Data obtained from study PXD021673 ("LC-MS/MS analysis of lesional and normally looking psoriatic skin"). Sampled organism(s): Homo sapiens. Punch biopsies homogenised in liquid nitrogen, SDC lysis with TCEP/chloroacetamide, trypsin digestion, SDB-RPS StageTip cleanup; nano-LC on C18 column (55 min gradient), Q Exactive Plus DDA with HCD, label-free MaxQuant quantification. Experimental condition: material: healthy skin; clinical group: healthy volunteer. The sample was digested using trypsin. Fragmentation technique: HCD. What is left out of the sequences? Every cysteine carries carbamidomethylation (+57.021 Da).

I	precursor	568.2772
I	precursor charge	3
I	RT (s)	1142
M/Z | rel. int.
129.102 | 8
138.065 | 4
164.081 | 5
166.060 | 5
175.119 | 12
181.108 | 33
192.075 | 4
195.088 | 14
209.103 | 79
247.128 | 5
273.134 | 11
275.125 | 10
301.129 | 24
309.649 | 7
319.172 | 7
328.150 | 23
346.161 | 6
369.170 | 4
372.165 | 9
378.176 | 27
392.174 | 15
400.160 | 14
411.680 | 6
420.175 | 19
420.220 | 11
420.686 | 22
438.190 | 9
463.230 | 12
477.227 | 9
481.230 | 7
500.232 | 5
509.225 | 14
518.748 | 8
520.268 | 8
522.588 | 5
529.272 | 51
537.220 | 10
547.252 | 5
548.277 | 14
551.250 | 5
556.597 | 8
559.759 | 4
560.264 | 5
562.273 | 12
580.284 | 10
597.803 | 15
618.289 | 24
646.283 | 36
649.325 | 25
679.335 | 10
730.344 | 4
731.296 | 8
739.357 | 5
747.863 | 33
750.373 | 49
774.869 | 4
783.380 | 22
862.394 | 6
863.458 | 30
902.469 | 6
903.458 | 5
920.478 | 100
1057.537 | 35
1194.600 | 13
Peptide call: HAHYHHGLTTQTGSR (prob. 99%)
Theoretical neutral mass: 1701.8084 Da
Precursor mass error: +0.8 ppm
Matched intensity: 82%
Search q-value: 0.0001
Protein: Filaggrin-2 (FLG2, Q5D862)
Organism: Homo sapiens
Neutral mass: 1701.810 Da
Residues the ladder does not order: G13-S14
What each peak is: 175.119 [y1] | 181.108 [a2] | 195.088 [internal-HG] | 209.103 [b2] | 247.128 [internal-HH-CO] | 273.134 [internal-HY-CO] | 275.125 [internal-HH] | 301.129 [internal-HY] | 319.172 [y3] | 328.150 [b3-H2O] | 346.161 [b3] | 372.165 [internal-AHY] | 392.174 [b6++] | 411.680 [b7-H2O++] | 420.220 [y4] | 420.686 [b7++] | 438.190 [internal-HYH] | 477.227 [b8++] | 481.230 [a4] | 509.225 [b4] | 518.748 [b9-H2O++] | 520.268 [y10-H2O++] | 522.588 [y14+++] | 529.272 [y10++] | 548.277 [y5] | 562.273 [parent-H2O+++] | 597.803 [y11++] | 618.289 [a5] | 646.283 [b5] | 649.325 [y6] | 679.335 [y12++] | 747.863 [y13++] | 750.373 [y7] | 774.869 [y14-NH3++] | 783.380 [y14++] | 863.458 [y8] | 902.469 [y9-H2O] | 903.458 [y9-NH3] | 920.478 [y9] | 1057.537 [y10] | 1194.600 [y11]